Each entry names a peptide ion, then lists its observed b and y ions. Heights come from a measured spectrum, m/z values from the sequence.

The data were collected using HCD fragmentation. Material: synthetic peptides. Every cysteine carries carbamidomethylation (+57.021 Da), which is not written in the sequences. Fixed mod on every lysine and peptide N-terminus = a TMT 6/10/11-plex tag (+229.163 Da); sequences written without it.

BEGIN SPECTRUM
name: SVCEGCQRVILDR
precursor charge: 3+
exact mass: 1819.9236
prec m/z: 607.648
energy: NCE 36
peak_mz	norm. int.	Ion
175.119	100	y1
290.146	5	y2
317.202	11	b1
386.245	1	y6++
403.230	11	y3
416.271	19	b2
450.275	3	y7++
516.314	17	y4
558.801	25	y9++
576.301	17	b3
603.781	16	b8++
615.382	20	y5
623.322	3	y10++
703.337	4	y11++
705.344	17	b4
709.858	12	b10++
762.365	17	b5
766.400	7	b11++
823.913	40	b12++
922.396	7	b6
1050.455	3	b7
1059.573	2	y8
END SPECTRUM

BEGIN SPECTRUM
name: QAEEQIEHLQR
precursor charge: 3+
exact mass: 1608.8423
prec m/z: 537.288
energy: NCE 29
peak_mz	norm. int.	Ion
175.119	17	y1
277.164	41	y4++
303.178	19	y2
341.685	21	y5++
358.229	7	b1
398.227	20	y6++
416.262	32	y3
429.266	23	b2
462.257	10	y7++
526.778	12	y8++
553.320	83	y4
558.308	68	b3
597.801	33	b8++
626.818	2	y10++
654.343	12	b9++
682.363	100	y5
687.351	59	b4
718.373	19	b10++
795.447	41	y6
815.410	91	b5
923.506	7	y7
928.494	17	b6
1057.536	22	b7
END SPECTRUM

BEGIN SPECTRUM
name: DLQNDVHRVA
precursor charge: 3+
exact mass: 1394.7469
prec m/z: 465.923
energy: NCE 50
peak_mz	norm. int.	Ion
189.123	2	y2
241.645	13	y4++
345.197	100	b1
458.281	21	b2
482.283	14	y4
581.352	4	y5
586.340	6	b3
696.379	1	y6
700.383	1	b4
815.410	1	b5
END SPECTRUM

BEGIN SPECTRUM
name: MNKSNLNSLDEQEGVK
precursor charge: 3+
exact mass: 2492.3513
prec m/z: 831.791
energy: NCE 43
peak_mz	norm. int.	Ion
361.211	20	b1
376.276	100	y1
416.759	10	b3++
460.275	15	b4++
475.254	12	b2
475.344	17	y2
517.297	81	b5++
532.366	72	y3
573.839	20	b6++
630.860	54	b7++
661.408	31	y4
674.376	29	b8++
730.918	4	b9++
788.432	33	b10++
789.467	14	y5
832.512	5	b3
852.953	6	b11++
918.509	14	y6
1033.586	20	b5
1146.620	8	y8
1260.714	5	b7
1347.695	3	y10
END SPECTRUM

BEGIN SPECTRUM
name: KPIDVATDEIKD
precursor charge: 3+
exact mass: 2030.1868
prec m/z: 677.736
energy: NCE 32
peak_mz	norm. int.	Ion
294.218	15	b1++
342.744	1	b2++
399.286	6	b3++
456.800	100	b4++
491.303	20	y2
506.334	22	b5++
541.852	27	b6++
587.428	12	b1
592.376	8	b7++
604.387	10	y3
649.890	23	b8++
714.411	15	b9++
733.429	11	y4
770.953	3	b10++
848.456	7	y5
912.592	3	b4
949.504	10	y6
1011.660	1	b5
1020.541	7	y7
1082.697	1	b6
1119.609	9	y8
1234.636	2	y9
1444.773	3	y11
END SPECTRUM

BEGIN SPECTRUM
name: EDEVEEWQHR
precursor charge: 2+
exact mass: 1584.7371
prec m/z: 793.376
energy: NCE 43
peak_mz	norm. int.	Ion
175.119	100	y1
312.178	23	y2
359.213	20	b1
474.240	74	b2
603.282	76	b3
626.316	35	y4
702.351	38	b4
755.358	17	y5
831.393	50	b5
960.436	70	b6
983.469	13	y7
1112.512	26	y8
1146.515	12	b7
1227.539	12	y9
END SPECTRUM

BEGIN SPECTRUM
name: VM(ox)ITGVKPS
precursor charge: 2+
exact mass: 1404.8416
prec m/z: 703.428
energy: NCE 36
peak_mz	norm. int.	Ion
203.103	15	y2
329.239	100	b1
476.274	29	b2
560.361	44	y3
589.358	15	b3
602.380	70	b7++
650.907	11	b8++
659.429	8	y4
690.406	9	b4
716.450	50	y5
747.427	11	b5
817.498	47	y6
846.496	18	b6
930.582	18	y7
1077.618	5	y8
END SPECTRUM

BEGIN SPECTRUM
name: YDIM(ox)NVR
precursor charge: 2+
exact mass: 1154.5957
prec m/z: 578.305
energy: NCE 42
peak_mz	norm. int.	Ion
175.119	81	y1
274.187	7	y2
388.230	11	y3
393.234	19	b1
508.260	100	b2
621.345	41	b3
648.350	3	y5
768.380	5	b4
882.423	3	b5
END SPECTRUM

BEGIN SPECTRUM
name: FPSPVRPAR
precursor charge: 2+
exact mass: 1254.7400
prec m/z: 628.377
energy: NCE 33
peak_mz	norm. int.	Ion
175.119	19	y1
343.209	19	y3
377.239	100	b1
440.262	17	y8++
457.276	16	b6++
474.291	3	b2
499.310	2	y4
505.803	1	b7++
541.321	10	b8++
561.323	10	b3
695.431	3	y6
757.445	4	b5
782.463	2	y7
879.516	50	y8
913.546	5	b6
1081.636	8	b8
END SPECTRUM

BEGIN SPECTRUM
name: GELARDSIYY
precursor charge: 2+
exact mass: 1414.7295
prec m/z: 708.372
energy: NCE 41
peak_mz	norm. int.	Ion
182.081	29	y1
287.192	23	b1
345.145	48	y2
378.732	29	b5++
416.234	84	b2
436.245	82	b6++
479.761	59	b7++
529.318	100	b3
536.303	25	b8++
600.355	86	b4
617.835	18	b9++
816.389	6	y6
871.484	4	b6
958.516	11	b7
1000.510	14	y8
1071.600	6	b8
END SPECTRUM